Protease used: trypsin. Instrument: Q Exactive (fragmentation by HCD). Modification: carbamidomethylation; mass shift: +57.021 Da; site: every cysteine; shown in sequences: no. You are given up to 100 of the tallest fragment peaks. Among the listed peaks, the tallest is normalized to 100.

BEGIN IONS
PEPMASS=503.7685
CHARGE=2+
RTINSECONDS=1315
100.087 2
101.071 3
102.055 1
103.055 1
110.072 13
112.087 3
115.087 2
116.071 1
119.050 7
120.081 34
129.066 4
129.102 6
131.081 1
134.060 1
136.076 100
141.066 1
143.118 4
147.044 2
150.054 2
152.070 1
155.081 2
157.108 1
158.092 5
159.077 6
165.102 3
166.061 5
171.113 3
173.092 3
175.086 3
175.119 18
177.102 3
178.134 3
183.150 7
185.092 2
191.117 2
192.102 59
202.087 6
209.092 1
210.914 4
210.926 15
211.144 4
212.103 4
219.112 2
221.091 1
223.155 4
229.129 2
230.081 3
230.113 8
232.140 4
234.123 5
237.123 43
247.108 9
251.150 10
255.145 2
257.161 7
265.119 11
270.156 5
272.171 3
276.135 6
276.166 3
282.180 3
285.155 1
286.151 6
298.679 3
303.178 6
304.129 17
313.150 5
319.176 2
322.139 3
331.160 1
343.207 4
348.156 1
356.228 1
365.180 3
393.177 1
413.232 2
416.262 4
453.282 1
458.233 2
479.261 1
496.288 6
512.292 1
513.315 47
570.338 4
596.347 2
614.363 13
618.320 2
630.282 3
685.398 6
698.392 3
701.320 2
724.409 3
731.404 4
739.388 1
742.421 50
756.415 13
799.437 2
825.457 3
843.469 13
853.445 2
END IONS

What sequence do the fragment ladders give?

Precursor: m/z 503.7685; charge: 2+; neutral mass: 1005.522 Da.

Take water plus a proton (19.018) as the start and read the y series from the C-terminus:
y1 175.119: +156.101 = R
y2 232.140: +57.021 = G
y3 303.178: +71.038 = A
y4 416.262: +113.084 = L/I
y5 513.315: +97.053 = P
y6 614.363: +101.048 = T
y7 685.398: +71.035 = A
y8 742.421: +57.023 = G
y9 843.469: +101.048 = T
From the final y ion to the whole peptide (MH+): 163.06 = Y

The b ions, taken from the N-terminus, build up from a proton (1.007):
b2 265.119: +264.112 = a gap (could be T + Y, in either order)
b3 322.139: +57.020 = G
b4 393.177: +71.038 = A

With a calculated mass of 1005.524 Da, YTGATPIAGR is the matched peptide. The masses do not tell L from I, so that choice is not read from the ladders.

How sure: 0.99
Annotated peaks: imm(Y) 136.076 | y8 742.421 | y5 513.315 | a2 237.123 | y1 175.119 | b3-H2O 304.129 | y9 843.469 | y6 614.363 | b2 265.119 | b2-H2O 247.108 | int. TGA 230.113 | int. PI-CO 183.150 | y5²⁺ 257.161 | int. TG 159.077 | y7 685.398 | y3 303.178 | y3-NH3 286.151 | y5-NH3 496.288 | y1-NH3 158.092 | int. PI 211.144 | y4 416.262 | int. GA 129.066 | y2 232.140 | int. TGA-H2O 212.103 | y7²⁺ 343.207 | y8-H2O 724.409 | int. GA-CO 101.071 | int. PIA 282.180 | b3 322.139 | int. AT 173.092 | imm(R-NH3) 112.087 | y9-H2O 825.457 | y6-H2O²⁺ 298.679 | a4 365.180 | int. AT-H2O 155.081 | y9-H2O²⁺ 413.232 | y6-H2O 596.347 | b4 393.177 | y1-H2O 157.108 | int. TG-H2O 141.066 | int. TGAT 331.160 | int. TG-CO 131.081